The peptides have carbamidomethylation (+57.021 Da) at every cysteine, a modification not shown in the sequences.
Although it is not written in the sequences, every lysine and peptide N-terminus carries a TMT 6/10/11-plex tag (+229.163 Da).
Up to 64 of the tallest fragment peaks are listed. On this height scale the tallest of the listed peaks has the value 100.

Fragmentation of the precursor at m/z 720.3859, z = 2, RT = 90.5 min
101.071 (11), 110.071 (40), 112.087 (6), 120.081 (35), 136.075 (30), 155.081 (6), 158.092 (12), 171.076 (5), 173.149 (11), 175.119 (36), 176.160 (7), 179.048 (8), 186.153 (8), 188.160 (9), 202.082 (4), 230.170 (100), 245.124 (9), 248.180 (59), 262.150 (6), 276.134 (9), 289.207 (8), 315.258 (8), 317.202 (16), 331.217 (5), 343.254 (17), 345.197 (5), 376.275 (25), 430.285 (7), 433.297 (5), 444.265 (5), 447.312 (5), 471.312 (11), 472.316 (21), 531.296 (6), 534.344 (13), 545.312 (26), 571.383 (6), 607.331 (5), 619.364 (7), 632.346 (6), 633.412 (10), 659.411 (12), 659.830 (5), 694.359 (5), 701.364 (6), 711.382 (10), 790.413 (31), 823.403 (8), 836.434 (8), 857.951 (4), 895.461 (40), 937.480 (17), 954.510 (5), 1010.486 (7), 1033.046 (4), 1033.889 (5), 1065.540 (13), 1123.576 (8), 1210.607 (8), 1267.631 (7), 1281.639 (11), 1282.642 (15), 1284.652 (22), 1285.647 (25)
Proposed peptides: {"SLDSSAFQISR": "99%"}
Elemental formula: C59[13C]4H103N16[15N]O21
Monoisotopic mass: 1438.7619 Da
Precursor error: -3.2 ppm
Share of listed intensity explained: 45%
Protein match: MORC family CW-type zinc finger protein 4 (Morc4, Q8BMD7)
Protein positions: 547-557
Species: Mus musculus
Observed mass: 1438.757 Da
Explained peaks:
101.071 11 imm. Q
110.071 40 ?
112.087 6 imm. R-NH3
120.081 35 imm. F
136.075 30 ?
155.081 6 ?
158.092 12 y1-NH3
171.076 5 ?
173.149 11 ?
175.119 36 y1
176.160 7 ?
179.048 8 ?
186.153 8 ?
188.160 9 ?
202.082 4 ?
230.170 100 whole tag
245.124 9 y2-NH3
248.180 59 ?
262.150 6 y2
276.134 9 ?
289.207 8 a1
315.258 8 ?
317.202 16 b1
331.217 5 ?
343.254 17 ?
345.197 5 ?
376.275 25 ?
430.285 7 b2
433.297 5 ?
444.265 5 ?
447.312 5 ?
471.312 11 ?
472.316 21 ?
531.296 6 ?
534.344 13 ?
545.312 26 b3
571.383 6 ?
607.331 5 ?
619.364 7 ?
632.346 6 b4
633.412 10 ?
659.411 12 ?
659.830 5 ?
694.359 5 ?
701.364 6 b5-H2O
711.382 10 precursor-H2O++
790.413 31 b6
823.403 8 ?
836.434 8 ?
857.951 4 ?
895.461 40 y8
937.480 17 b7
954.510 5 ?
1010.486 7 y9
1033.046 4 ?
1033.889 5 ?
1065.540 13 b8
1123.576 8 y10
1210.607 8 ?
1267.631 7 ?
1281.639 11 ?
1282.642 15 ?
1284.652 22 ?
1285.647 25 ?

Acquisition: Sample organism: Mus musculus. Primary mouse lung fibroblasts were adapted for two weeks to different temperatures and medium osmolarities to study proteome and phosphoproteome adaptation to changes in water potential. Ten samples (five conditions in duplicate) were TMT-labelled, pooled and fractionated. Experimental condition: material: primary lung fibroblasts; tmt channels: control, hypoosmotic, hyperosmotic, low temperature, high temperature (duplicates) mixed in one run. Protease used: trypsin. The measurements used Q Exactive as the mass spectrometer and HCD for fragmentation.